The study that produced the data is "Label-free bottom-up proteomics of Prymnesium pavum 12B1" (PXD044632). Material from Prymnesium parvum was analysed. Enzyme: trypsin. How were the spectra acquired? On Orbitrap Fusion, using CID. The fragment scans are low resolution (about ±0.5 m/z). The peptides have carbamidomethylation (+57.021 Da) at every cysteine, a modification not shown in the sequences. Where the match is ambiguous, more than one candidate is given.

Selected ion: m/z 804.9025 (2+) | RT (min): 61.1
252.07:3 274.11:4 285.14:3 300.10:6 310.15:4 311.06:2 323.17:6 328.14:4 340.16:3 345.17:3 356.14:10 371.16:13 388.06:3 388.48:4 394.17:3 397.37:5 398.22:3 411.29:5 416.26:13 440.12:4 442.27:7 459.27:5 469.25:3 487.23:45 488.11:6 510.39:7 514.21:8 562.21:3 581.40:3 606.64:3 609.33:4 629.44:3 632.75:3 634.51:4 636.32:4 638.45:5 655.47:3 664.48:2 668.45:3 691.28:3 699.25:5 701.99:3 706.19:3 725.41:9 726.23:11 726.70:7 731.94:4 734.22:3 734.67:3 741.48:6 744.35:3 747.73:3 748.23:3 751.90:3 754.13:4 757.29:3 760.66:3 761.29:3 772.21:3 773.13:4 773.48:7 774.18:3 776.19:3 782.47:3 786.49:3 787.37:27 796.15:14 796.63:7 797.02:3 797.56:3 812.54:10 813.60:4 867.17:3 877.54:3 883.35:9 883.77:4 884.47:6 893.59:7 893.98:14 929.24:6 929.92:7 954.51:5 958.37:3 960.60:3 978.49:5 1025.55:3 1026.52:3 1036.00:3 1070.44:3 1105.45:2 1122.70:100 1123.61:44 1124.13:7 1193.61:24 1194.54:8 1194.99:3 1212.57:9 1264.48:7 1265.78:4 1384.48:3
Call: AMAAAAPAAASSGALSYK, 0.99
Mods: none
Molecular formula: C69H113N19O23S
Monoisotopic mass: 1607.7977 Da
Matched intensity: 50%
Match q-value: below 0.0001
Order taken from the database: A1-A3, Y17-K18
Identified fragments:
310.15  y2
510.39  y4
581.40  y5
638.45  y6
725.41  y7
812.54  y8
883.35  y9
954.51  y10
1025.55  y11
1122.70  y12
1193.61  y13
274.11  b3
345.17  b4
416.26  b5
487.23  b6
655.47  b8
726.23  b9
1212.57  b15
469.25  b6-H2O
459.27  a6
796.15  prec-H2O++
488.11  b6 13C
813.60  y8 13C
1123.61  y12 13C